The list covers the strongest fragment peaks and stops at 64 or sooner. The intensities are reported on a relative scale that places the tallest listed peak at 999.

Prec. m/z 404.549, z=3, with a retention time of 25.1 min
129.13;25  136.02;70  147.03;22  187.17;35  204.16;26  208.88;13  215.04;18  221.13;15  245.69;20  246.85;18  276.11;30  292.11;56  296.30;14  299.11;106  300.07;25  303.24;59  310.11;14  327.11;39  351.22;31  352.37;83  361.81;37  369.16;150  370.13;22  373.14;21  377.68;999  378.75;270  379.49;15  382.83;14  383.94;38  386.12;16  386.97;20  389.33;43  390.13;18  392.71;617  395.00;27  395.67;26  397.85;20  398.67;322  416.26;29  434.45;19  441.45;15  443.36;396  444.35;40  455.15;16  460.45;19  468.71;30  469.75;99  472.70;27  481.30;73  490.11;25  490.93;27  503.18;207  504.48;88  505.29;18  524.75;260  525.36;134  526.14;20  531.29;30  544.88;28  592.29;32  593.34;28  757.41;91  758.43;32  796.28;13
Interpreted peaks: {"y(1)-H2O+": 129.13, "y(1)+": 147.03, "y(2)+": 204.16, "a(2)+": 299.11, "y(3)+": 303.24, "b(2)+": 327.11, "y(4)+": 416.26, "y(8)++": 443.36, "b(8)++": 504.48, "y(5)+": 531.29, "y(7)+": 757.41, "y(7)+ iso1": 758.43}
Call: YYKPEDLVGK
P(correct): 0.99
Modified residues: none | Calculated monoisotopic mass: 1210.6234 Da | Bond coverage: 7 of 9 | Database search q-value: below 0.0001 | Observed mass: 1210.625 Da

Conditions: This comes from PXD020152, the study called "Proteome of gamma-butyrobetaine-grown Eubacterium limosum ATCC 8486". organism=Eubacterium limosum. Cells lysed (RIPA, urea/thiourea), TCA precipitated, reduced, alkylated, trypsin digested; online 2D LC (high-pH C18 in 8 fractions, then low-pH C18) on Orbitrap Fusion, data-dependent MS/MS. Sample conditions: strain: ATCC 8486; genome: CP019962.1; material: cells; treatment: gamma-butyrobetaine as growth substrate; dose: 50 mM; medium: defined anaerobic low salt medium. Digestion was done with trypsin. Instrument | Orbitrap Fusion. Fragments were measured at unit resolution, so match them within 0.5 m/z.